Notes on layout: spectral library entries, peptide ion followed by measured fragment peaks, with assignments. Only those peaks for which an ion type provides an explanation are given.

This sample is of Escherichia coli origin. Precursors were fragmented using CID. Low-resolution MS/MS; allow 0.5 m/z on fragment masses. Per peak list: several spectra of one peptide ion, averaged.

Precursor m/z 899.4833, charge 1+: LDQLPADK
357.2 8 b3+
430.2 100 y4+
431.2 16 y4+ 13C
470.2 11 b4+
471.3 3 b4+ 13C
543.3 9 y5+
544.4 2 y5+ 13C
654.4 34 y6-NH3+
655.4 6 y6-NH3+ 13C
671.3 29 y6+
672.3 10 y6+ 13C
753.3 11 b7+
754.3 3 b7+ 13C
786.4 3 y7+
787.3 1 y7+ 13C
881.4 11 precursor-H2O+
Certainty: firm

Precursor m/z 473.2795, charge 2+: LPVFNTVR
175.2 2 y1+
211.1 4 b2+
310.1 3 b3+
368.1 2 y6++
375.4 3 y3+
416.9 100 y7++
489.3 15 y4+
490.4 2 y4+ 13C
636.3 37 y5+
637.4 12 y5+ 13C
735.3 37 y6+
736.4 12 y6+ 13C
832.3 7 y7+
833.4 3 y7+ 13C
Certainty: firm

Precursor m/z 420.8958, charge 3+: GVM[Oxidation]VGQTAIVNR
129.1 6 a2+
157.1 8 b2+
175.1 6 y1+
289.1 6 y2+
304.2 6 b3+
371.7 42 b8-H2O++
380.7 25 b8++
388.3 37 y3+
437.4 31 b9++
470.4 19 y9-H2O++
479.3 9 y9++
486.9 9 b10++
501.3 70 y4+
502.3 9 y4+ 13C
543.8 100 b11++
552.9 12 y10++
572.3 10 y5+
671.3 4 b7-H2O+
689.4 6 b7+
760.4 12 b8+
Certainty: firm

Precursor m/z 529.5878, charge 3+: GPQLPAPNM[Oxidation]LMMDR
283.2 4 b3+
396.3 17 b4+
397.4 5 b4+ 13C
421.3 9 y3+
493.4 7 b5+
552.3 24 y4+
553.2 4 y4+ 13C
564.3 18 b6+
565.3 6 b6+ 13C
587.5 9 y10-H2O++
596.4 100 y10++
665.3 13 y5+
Certainty: firm

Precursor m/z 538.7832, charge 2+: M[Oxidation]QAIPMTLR
276.1 10 b2+
347.2 24 b3+
389.2 2 y3+
460.1 36 b4+
461.0 4 b4+ 13C
529.5 13 precursor-H2O++
617.3 100 y5+
618.2 21 y5+ 13C
730.4 20 y6+
731.3 6 y6+ 13C
801.4 26 y7+
802.4 5 y7+ 13C
Certainty: firm